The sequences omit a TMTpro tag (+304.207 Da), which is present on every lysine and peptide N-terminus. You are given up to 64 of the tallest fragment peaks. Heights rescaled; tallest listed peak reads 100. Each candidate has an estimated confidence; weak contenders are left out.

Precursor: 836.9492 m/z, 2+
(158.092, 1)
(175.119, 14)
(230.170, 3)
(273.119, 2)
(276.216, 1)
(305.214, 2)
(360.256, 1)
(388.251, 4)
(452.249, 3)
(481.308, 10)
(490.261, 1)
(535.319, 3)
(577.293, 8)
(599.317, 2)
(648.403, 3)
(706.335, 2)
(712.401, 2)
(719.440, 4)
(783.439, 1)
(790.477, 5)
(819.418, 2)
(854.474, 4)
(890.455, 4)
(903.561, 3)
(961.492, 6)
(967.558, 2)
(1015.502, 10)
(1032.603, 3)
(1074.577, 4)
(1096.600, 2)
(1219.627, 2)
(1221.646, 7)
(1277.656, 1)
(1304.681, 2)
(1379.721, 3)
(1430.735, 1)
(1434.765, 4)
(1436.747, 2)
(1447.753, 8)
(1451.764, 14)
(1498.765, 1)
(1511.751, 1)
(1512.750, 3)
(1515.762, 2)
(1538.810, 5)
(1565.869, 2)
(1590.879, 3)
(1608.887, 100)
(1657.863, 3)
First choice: M[Oxidation]FLAALESSLDR [99%]
PTMs: oxidation on M1
Precursor mass error: +0.7 ppm
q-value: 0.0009
Protein's organism: Mus musculus
Measured neutral mass: 1671.884 Da
Order taken from the database: S9-D11
Explained peaks:
(158.092, 1) = y1-NH3
(175.119, 14) = y1
(230.170, 3) = none
(273.119, 2) = y2-NH3
(276.216, 1) = none
(305.214, 2) = whole tag
(360.256, 1) = none
(388.251, 4) = none
(452.249, 3) = b1
(481.308, 10) = none
(490.261, 1) = y4
(535.319, 3) = b2-CH4SO
(577.293, 8) = y5
(599.317, 2) = b2
(648.403, 3) = b3-CH4SO
(706.335, 2) = y6
(712.401, 2) = b3
(719.440, 4) = b4-CH4SO
(783.439, 1) = b4
(790.477, 5) = b5-CH4SO
(819.418, 2) = y7
(854.474, 4) = b5
(890.455, 4) = y8
(903.561, 3) = b6-CH4SO
(961.492, 6) = y9
(967.558, 2) = b6
(1015.502, 10) = none
(1032.603, 3) = b7-CH4SO
(1074.577, 4) = y10
(1096.600, 2) = b7
(1219.627, 2) = none
(1221.646, 7) = y11
(1277.656, 1) = none
(1304.681, 2) = none
(1379.721, 3) = none
(1430.735, 1) = none
(1434.765, 4) = none
(1436.747, 2) = none
(1447.753, 8) = none
(1451.764, 14) = none
(1498.765, 1) = b11
(1511.751, 1) = none
(1512.750, 3) = none
(1515.762, 2) = none
(1538.810, 5) = none
(1565.869, 2) = none
(1590.879, 3) = none
(1608.887, 100) = none
(1657.863, 3) = none

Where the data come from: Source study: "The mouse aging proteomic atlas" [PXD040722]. The sample derives from Mus musculus. Sample details: strain: C57BL/6J; genotype: wild type; mixed in run: ages 6, 15, 24 and 30 months. Enzymatic digestion was performed using trypsin. Analysis was carried out on Orbitrap Fusion Lumos.